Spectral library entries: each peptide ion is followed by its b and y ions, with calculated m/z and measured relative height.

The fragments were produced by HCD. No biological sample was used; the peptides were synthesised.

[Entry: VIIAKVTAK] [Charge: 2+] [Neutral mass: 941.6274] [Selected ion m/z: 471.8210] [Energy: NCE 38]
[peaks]
[147.1128,0.26] y1 / [213.1598,0.67] b2 / [218.1499,0.17] y2 / [273.6841,0.02] y5++ / [309.2027,0.07] y6++ / [319.1976,0.68] y3 / [326.2438,0.07] b3 / [365.7447,0.14] y7++
[397.2809,0.02] b4 / [418.2660,0.52] y4 / [422.2867,0.09] y8++ / [525.3759,0.07] b5 / [546.3610,0.36] y5 / [617.3981,1.00] y6 / [624.4443,0.02] b6 / [725.4920,0.01] b7
[730.4822,0.94] y7 / [843.5662,0.11] y8
//

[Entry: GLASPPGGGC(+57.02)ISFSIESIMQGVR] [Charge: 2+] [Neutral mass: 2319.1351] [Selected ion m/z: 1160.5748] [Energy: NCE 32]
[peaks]
[171.1128,0.02] b2 / [175.1190,0.02] y1 / [242.1499,0.02] b3 / [329.1819,0.01] b4 / [331.2088,0.02] y3 / [426.2347,0.01] b5 / [459.2674,0.02] y4 / [590.3079,0.03] y5
[637.3304,0.01] b8 / [703.3920,0.01] y6 / [790.4240,0.04] y7 / [899.4348,0.01] y17++ / [919.4666,0.05] y8 / [947.9611,0.15] y18++ / [996.4875,1.00] y19++ / [1032.5507,0.03] y9
[1040.0035,0.01] y20++ / [1119.5826,0.06] y10 / [1266.6511,0.05] y11 / [1353.6831,0.11] y12 / [1466.7672,0.04] y13 / [1626.7979,0.02] y14 / [1683.8193,0.03] y15 / [1740.8407,0.02] y16
[1797.8622,0.03] y17 / [1894.9150,0.09] y18 / [1991.9678,0.03] y19
//

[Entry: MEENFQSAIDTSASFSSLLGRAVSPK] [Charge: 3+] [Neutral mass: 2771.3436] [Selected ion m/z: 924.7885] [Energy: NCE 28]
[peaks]
[147.1128,0.03] y1 / [244.1656,0.14] y2 / [261.0904,0.32] b2 / [331.1976,0.16] y3 / [390.1329,0.13] b3 / [504.1759,0.13] b4 / [651.2443,0.19] b5 / [714.4257,0.05] y7
[753.9174,0.05] y15++ / [779.3029,0.04] b6 / [804.4412,0.11] y16++ / [861.9547,0.34] y17++ / [918.4967,0.40] y18++ / [954.0153,0.42] y19++ / [997.5313,1.00] y20++ / [1061.5605,0.59] y21++
[1114.6578,0.06] y11 / [1135.0947,0.24] y22++ / [1192.1162,0.13] y23++ / [1256.6376,0.18] y24++
//